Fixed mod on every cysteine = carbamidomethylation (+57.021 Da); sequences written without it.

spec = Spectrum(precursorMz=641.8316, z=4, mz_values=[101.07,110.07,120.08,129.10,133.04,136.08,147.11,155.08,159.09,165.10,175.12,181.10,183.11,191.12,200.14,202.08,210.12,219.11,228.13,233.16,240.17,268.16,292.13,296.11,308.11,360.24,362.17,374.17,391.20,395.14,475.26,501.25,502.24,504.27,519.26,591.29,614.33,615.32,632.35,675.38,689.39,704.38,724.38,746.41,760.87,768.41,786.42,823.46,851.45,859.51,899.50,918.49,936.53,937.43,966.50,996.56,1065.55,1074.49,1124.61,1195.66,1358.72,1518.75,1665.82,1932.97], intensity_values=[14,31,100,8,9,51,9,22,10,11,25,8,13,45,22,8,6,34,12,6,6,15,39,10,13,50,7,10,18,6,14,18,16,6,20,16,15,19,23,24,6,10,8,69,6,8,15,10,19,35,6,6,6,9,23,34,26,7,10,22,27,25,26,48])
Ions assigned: {"175.12": "y1", "360.24": "y3", "475.26": "y4", "159.09": "y4+++", "675.38": "y6", "746.41": "y7", "859.51": "y8", "996.56": "y9", "1124.61": "y10", "1195.66": "y11", "1358.72": "y12", "1518.75": "y13", "1665.82": "y14", "1932.97": "y17", "228.13": "b2", "391.20": "b3", "519.26": "b4", "632.35": "b5", "786.42": "b7", "899.50": "b8", "210.12": "b2-H2O", "374.17": "b3-NH3", "501.25": "b4-H2O", "502.24": "b4-NH3", "614.33": "b5-H2O", "615.32": "b5-NH3", "768.41": "b7-H2O", "101.07": "a1", "200.14": "a2", "155.08": "PG internal", "268.16": "LPG internal", "292.13": "YQ internal", "308.11": "FC internal", "395.14": "CYA internal", "110.07": "imm H", "120.08": "imm F", "133.04": "imm C(cam)", "136.08": "imm Y"}
Candidate: QVYQLPGLFCYAQHIASIDGKR (confidence 0.99)
Modified residues: only the fixed ones
Chemical formula: C116H178N32O32S
Theoretical neutral mass: 2563.3006 Da
Error: -1.3 ppm
Order not shown by the fragments: Q1-V2, P6-G7, S17-I18, G20-K21

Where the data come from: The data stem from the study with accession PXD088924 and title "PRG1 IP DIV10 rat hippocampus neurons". Sample origin: Rattus norvegicus. Sample conditions: material: primary hippocampal neurons, immunoprecipitate; time: 10 days in vitro. The protease here was trypsin. Which instrument? Q Exactive HF-X. Charge deconvolution was applied to those fragments whose charge was readable.